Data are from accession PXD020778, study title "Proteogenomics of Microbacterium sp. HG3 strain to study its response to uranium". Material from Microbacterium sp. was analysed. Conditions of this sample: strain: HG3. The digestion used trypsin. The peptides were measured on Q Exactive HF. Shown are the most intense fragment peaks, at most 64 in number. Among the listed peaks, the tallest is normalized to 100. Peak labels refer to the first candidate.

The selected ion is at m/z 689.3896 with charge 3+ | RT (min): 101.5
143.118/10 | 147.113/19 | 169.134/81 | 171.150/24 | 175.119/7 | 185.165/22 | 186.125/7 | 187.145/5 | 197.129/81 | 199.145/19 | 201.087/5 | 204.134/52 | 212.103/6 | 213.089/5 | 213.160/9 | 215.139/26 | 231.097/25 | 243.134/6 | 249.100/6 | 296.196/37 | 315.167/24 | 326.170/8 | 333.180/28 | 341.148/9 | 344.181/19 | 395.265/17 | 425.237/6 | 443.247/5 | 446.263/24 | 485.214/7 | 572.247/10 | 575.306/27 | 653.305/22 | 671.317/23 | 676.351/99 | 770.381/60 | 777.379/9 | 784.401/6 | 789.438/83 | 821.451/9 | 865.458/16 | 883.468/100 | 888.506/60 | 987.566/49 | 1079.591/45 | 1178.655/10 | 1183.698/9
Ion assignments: 147.113 y1 | 169.134 internal PV-CO | 171.150 internal VV-CO | 185.165 internal VI-CO | 186.125 y2-H2O | 187.145 internal IT-CO | 197.129 internal PV | 199.145 internal VV | 201.087 internal AE | 204.134 y2 | 213.089 internal TE-H2O | 213.160 internal VI | 215.139 internal IT | 231.097 internal TE | 243.134 internal EL | 296.196 internal PVV | 315.167 y3-H2O | 326.170 internal ITE-H2O | 333.180 y3 | 344.181 internal ITE | 395.265 internal PVVV | 443.247 internal VITE | 446.263 y4 | 485.214 b4 | 572.247 b5 | 575.306 y5 | 653.305 b6-H2O | 671.317 b6 | 676.351 y6 | 770.381 b7 | 789.438 y7 | 865.458 b8-H2O | 883.468 b8 | 888.506 y8 | 987.566 y9 | 1079.591 b10 | 1178.655 b11 | 1183.698 y11
Peptide matches:
- FAEHSVVIPVVVITELEGK, probability 0.50
- FAEHSVVLPVVVITELEGK, probability 0.50
Leucine and isoleucine cannot be told apart here.